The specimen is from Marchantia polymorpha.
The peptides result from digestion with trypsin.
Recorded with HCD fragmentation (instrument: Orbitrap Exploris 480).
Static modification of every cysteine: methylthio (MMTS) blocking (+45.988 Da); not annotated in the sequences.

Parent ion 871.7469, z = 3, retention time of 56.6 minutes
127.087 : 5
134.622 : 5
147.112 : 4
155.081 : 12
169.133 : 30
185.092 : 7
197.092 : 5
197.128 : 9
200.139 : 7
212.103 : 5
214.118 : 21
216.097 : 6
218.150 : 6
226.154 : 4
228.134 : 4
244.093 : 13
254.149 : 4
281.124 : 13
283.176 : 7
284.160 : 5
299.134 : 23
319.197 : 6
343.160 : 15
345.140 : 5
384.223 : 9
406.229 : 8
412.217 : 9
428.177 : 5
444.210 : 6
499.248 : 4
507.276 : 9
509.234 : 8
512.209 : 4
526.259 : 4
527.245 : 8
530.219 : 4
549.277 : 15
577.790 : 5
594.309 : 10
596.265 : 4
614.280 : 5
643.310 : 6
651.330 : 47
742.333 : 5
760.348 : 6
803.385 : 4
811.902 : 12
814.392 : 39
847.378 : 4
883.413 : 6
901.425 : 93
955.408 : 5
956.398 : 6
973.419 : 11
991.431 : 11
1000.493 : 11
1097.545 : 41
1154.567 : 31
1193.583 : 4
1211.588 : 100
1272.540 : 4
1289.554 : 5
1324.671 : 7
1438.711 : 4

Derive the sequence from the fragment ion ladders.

The precursor at m/z 871.7469, charge 3+, has a neutral mass of 2612.219 Da.

y series (read from the C-terminus; start 19.018, water plus a proton):
y1 147.112: +128.094 = K
y2 218.150: +71.038 = A
y3 319.197: +101.047 = T
y4 406.229: +87.032 = S
y5 507.276: +101.047 = T
y6 594.309: +87.033 = S
y7 651.330: +57.021 = G
y8 814.392: +163.062 = Y
y9 901.425: +87.033 = S
y10 1000.493: +99.068 = V
y11 1097.545: +97.052 = P
y12 1154.567: +57.022 = G
y13 1211.588: +57.021 = G
y14 1324.671: +113.083 = L/I
y15 1438.711: +114.040 = N
Step from the last y ion to MH+: 1174.52 = a gap (residues unknown)

b series, read from the N-terminus, beginning at a proton (1.007):
b2 214.118: +213.111 = a gap that may be G + R, or N + V (this step gives no order)
b3 343.160: +129.042 = E
b4 444.210: +101.050 = T
b? 760.348: +316.138 = a gap (residues unknown)
b? 847.378: +87.030 = S
b? 991.431: +144.053 = a gap that may be G + S (this step gives no order)
b? 1289.554: +298.123 = a gap (residues unknown)

b 991.431 plus y 1438.711 differs from the neutral mass plus two protons by 184.09 = a gap that may be P + S (this step gives no order)

Putting the steps together: <213.111>ET<316.138>S<144.053><184.09>NLGGPVSYGSTSTAK. This is not a full sequence. Leu and Ile weigh the same, so both are written L.

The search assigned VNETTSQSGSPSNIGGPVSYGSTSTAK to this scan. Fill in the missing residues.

VN weighs 213.111, for the gap of 213.111.
TSQ weighs 316.138, for the gap of 316.138.
GS weighs 144.053, for the gap of 144.053.
PS weighs 184.085, for the gap of 184.09.
The whole peptide comes to 2612.220 Da, against 2612.219 measured.

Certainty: 99%
Fragment matches:
127.087 → internal GP-CO
147.112 → y1
155.081 → internal GP
169.133 → internal PV-CO
185.092 → internal SP
197.092 → b2-NH3
197.128 → internal PV
200.139 → y2-H2O
212.103 → internal GGP
214.118 → b2
216.097 → internal SQ
218.150 → y2
228.134 → internal NI
244.093 → internal NE
254.149 → internal GPV
281.124 → internal PSN-H2O
284.160 → internal PVS
299.134 → internal PSN
319.197 → y3
343.160 → b3
345.140 → internal NET
406.229 → y4
412.217 → internal PSNI
444.210 → b4
507.276 → y5
526.259 → internal PSNIGG
527.245 → b5-H2O
549.277 → y11 2+
577.790 → y12 2+
594.309 → y6
614.280 → b6-H2O
651.330 → y7
742.333 → b7-H2O
760.348 → b7
803.385 → y17-NH3 2+
811.902 → y17 2+
814.392 → y8
847.378 → b8
883.413 → y9-H2O
901.425 → y9
973.419 → b10-H2O
991.431 → b10
1000.493 → y10
1097.545 → y11
1154.567 → y12
1193.583 → y13-H2O
1211.588 → y13
1272.540 → b13-NH3
1289.554 → b13
1324.671 → y14
1438.711 → y15